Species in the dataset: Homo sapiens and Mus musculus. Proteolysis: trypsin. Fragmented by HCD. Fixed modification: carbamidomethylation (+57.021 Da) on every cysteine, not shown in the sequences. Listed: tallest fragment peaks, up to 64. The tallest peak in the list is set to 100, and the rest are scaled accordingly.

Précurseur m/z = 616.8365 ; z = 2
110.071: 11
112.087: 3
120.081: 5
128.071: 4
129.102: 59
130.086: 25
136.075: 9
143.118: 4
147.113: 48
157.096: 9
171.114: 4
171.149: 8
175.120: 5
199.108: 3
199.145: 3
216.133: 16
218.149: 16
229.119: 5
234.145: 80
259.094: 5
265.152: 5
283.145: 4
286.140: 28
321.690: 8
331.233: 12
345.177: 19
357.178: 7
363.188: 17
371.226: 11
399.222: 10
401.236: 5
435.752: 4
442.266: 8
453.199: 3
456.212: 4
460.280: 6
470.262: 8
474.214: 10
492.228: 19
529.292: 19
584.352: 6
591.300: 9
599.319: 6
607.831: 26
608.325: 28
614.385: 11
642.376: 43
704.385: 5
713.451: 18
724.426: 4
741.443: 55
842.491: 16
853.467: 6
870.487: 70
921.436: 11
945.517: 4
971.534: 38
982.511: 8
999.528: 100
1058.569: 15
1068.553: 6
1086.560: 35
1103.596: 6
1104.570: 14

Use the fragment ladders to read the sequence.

The precursor appears at m/z 616.8365 with charge 2+; its neutral mass is 1231.658 Da.

y series, read from the C-terminus, starting from water plus a proton (19.018):
y1 147.113: +128.095 = K
y2 234.145: +87.032 = S
y3 363.188: +129.043 = E
y4 492.228: +129.040 = E
y5 591.300: +99.072 = V
y6 704.385: +113.085 = L/I
y8 945.517: +241.132 = a gap (could be L/I + Q, in either order)
Remainder from the last y ion to MH+: 287.15 = a gap (could be M + R, in either order)

b series, reading in from the N-terminus, initial value a proton (1.007):
b ion 401.236: +400.229 = an unread stretch
b ion 529.292: +128.056 = Q
b ion 642.376: +113.084 = L/I
b ion 741.443: +99.067 = V
b ion 870.487: +129.044 = E
b ion 999.528: +129.041 = E
b ion 1086.560: +87.032 = S
Going from the last b ion to the whole peptide (MH+ minus water): 128.10 = K

The complement of y 945.517 lies 113.08 from b 401.236: L/I

The steps fix {287.15}LQLVEESK, where a mass stands for residues that they leave open. L = Leu or Ile.

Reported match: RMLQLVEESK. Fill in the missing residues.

RM weighs 287.142, for the gap of 287.15.
Peptide mass: 1231.659 Da (calculated).

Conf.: 99%
Identified fragments: 112.087 is R-17 immonium, 129.102 is y1-18, 130.086 is y1-17, 147.113 is y1, 216.133 is y2-18, 229.119 is int. VE, 234.145 is y2, 259.094 is int. EE, 321.690 is b5^2+, 345.177 is y3-18, 363.188 is y3, 371.226 is b6^2+, 401.236 is b3, 435.752 is b7^2+, 470.262 is int. QLVE, 474.214 is y4-18, 492.228 is y4, 529.292 is b4, 591.300 is y5, 607.831 is p-18^2+, 608.325 is p-17^2+, 614.385 is a5, 642.376 is b5, 704.385 is y6, 713.451 is a6, 741.443 is b6, 842.491 is a7, 853.467 is b7-17, 870.487 is b7, 945.517 is y8, 971.534 is a8, 982.511 is b8-17, 999.528 is b8, 1058.569 is a9, 1068.553 is b9-18, 1086.560 is b9